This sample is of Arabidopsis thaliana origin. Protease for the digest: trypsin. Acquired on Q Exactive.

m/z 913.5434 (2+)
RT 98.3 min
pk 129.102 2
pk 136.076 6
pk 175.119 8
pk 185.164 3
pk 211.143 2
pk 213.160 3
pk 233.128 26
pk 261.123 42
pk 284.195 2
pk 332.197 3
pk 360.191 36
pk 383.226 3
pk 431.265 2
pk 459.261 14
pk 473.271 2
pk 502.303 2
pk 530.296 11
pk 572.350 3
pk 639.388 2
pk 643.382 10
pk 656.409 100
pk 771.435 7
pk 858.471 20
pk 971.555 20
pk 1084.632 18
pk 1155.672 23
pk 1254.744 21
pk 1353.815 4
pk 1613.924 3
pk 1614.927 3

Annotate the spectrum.
m/z 175.12: y1 +R
m/z 656.41: y6
m/z 771.44: y7 +D
m/z 858.47: y8 +S
m/z 971.56: y9 +L
m/z 1084.63: y10 +L
m/z 1155.67: y11 +A
m/z 1254.74: y12 +V
m/z 1353.82: y13 +V
m/z 1613.92: y15 +PY
m/z 213.16: b2 +VL
m/z 473.27: b4 +PY
m/z 572.35: b5 +V
m/z 639.39: y6-NH3
m/z 185.16: a2
m/z 211.14: internal LP
m/z 233.13: internal PY-CO
m/z 261.12: internal PY
m/z 284.20: internal VAL
m/z 360.19: internal PYV
m/z 383.23: internal PTAI
m/z 459.26: internal PYVV
m/z 530.30: internal PYVVA
m/z 643.38: internal PYVVAL
m/z 136.08: imm. Y
m/z 1614.93: y15 13C

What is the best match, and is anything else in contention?
  VLPYVVALLSDPTAIVR (99%)

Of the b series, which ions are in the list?
b2, b4 and b5.